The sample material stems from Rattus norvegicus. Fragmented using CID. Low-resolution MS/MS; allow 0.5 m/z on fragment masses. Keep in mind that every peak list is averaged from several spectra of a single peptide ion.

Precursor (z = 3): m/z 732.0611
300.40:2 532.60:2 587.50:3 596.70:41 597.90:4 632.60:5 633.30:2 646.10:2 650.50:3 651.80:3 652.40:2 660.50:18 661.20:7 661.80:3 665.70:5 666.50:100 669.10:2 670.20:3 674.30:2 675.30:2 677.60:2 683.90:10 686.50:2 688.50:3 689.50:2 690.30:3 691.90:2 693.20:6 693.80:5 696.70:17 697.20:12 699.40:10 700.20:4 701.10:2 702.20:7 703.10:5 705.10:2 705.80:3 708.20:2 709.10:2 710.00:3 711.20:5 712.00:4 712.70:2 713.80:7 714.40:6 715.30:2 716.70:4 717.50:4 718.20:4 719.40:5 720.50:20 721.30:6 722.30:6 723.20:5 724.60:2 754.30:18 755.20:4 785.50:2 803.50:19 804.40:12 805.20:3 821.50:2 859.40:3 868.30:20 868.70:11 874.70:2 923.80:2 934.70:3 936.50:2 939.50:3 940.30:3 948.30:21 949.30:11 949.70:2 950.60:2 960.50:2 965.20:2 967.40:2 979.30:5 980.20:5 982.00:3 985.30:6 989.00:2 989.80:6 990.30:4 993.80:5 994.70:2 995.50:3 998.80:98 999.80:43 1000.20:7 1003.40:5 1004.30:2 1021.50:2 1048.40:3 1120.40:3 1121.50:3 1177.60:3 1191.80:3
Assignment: VVTC[Carbamidomethyl]EVDAEPPKLGRPLWK
Match confidence: 99%
Formula: C99H160N26O28S; Calculated monoisotopic mass: 2193.1616 Da; Intensity explained: 46%; Order not shown by the fragments: E5-V6, A8-E9, P10-G14, R15-K19
Peak identities: 596.70 = y10++ | 666.50 = y17+++ | 696.70 = y12++ | 699.40 = y5 | 754.30 = y13++ | 803.50 = y14++ or b7 | 868.30 = y15++ | 948.30 = y16++ | 998.80 = y17++ | 1003.40 = b9 | 1004.30 = b9 iso1 | 1191.80 = y10